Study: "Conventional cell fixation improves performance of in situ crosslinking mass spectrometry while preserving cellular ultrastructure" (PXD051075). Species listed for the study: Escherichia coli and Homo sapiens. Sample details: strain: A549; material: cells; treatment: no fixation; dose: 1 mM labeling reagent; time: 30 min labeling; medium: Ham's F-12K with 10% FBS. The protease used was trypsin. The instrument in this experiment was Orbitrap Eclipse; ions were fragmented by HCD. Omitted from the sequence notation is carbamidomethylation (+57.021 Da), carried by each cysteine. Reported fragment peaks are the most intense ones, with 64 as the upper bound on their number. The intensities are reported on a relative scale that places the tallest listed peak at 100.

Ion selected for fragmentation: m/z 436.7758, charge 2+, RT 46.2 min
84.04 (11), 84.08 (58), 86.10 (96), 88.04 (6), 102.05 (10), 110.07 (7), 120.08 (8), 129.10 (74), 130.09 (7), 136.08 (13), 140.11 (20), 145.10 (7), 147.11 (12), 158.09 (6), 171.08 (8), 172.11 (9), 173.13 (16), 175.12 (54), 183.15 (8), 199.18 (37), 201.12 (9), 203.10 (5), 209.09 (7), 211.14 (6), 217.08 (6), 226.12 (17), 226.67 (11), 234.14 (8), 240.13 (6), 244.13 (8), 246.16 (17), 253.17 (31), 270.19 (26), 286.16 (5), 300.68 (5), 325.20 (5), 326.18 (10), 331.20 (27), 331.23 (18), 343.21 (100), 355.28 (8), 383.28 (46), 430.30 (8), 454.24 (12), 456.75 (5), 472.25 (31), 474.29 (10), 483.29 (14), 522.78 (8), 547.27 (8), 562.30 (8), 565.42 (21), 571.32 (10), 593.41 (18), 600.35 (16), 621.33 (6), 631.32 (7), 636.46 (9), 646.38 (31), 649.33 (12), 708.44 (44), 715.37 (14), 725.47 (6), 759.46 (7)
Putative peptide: LLSEVK(prop)K
Confidence: 0.70
Next best: something unlisted 0.30
Observed mass: 871.537 Da
Identified fragments: 86.10 immonium L/I, 129.10 y1-H2O, 84.08 immonium K-NH3, 199.18 a2, 646.38 y5, 331.23 y2, 147.11 y1, 84.04 immonium E-H2O, 102.05 immonium E, 430.30 y3, 130.09 y1-NH3, 759.46 y6